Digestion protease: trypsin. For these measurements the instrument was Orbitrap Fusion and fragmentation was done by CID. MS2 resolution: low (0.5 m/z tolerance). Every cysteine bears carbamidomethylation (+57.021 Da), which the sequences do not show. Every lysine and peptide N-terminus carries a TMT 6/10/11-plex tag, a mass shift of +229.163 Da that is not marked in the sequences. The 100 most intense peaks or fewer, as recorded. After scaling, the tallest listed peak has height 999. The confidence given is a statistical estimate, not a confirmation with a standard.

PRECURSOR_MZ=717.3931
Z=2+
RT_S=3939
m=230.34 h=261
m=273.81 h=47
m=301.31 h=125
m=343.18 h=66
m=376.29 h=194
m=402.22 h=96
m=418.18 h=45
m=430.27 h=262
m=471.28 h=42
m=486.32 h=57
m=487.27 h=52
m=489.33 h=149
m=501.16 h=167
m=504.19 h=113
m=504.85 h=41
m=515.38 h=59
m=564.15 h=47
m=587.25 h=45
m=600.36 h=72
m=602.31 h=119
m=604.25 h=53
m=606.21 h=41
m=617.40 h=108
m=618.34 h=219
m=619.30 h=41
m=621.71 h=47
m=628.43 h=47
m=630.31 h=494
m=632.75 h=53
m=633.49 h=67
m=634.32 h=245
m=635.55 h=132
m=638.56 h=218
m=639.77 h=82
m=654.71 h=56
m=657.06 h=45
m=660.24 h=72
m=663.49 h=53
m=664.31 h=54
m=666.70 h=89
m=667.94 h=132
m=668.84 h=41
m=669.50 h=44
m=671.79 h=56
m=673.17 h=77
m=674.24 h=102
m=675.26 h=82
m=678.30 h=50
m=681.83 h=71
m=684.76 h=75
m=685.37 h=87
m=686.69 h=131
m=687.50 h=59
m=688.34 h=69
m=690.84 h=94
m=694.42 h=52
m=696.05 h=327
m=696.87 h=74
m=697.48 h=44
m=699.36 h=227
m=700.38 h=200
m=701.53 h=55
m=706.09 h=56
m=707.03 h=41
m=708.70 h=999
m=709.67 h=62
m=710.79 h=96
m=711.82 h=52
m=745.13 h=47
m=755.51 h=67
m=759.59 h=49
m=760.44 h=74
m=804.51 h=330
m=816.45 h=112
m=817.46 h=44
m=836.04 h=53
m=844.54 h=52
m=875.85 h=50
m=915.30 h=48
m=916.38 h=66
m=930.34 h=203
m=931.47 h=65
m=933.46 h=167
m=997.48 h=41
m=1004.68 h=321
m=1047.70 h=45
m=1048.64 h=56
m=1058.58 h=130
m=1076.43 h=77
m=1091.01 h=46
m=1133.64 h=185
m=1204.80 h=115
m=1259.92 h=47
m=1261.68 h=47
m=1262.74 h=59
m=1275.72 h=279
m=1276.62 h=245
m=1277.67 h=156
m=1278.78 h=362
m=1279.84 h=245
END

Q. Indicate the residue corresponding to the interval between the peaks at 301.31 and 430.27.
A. That is a gap of 128.96, so it matches glutamate (E) (residue mass 129.04).

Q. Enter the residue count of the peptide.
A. The peptide is 8 residues long.

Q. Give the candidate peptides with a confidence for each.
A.
1) AEAEWNQK (confidence 0.99)

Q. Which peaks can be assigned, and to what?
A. 376.29 y1; 504.19 y2; 618.34 y3; 804.51 y4; 933.46 y5; 1004.68 y6; 1133.64 y7; 301.31 b1; 430.27 b2; 501.16 b3; 630.31 b4; 816.45 b5; 930.34 b6; 1058.58 b7; 486.32 y2-H2O; 600.36 y3-H2O; 402.22 a2; 602.31 a4; 708.70 precursor-H2O++; 619.30 y3 iso1; 817.46 b5 iso1; 931.47 b6 iso1

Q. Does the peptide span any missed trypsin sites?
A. Missed cleavages: none.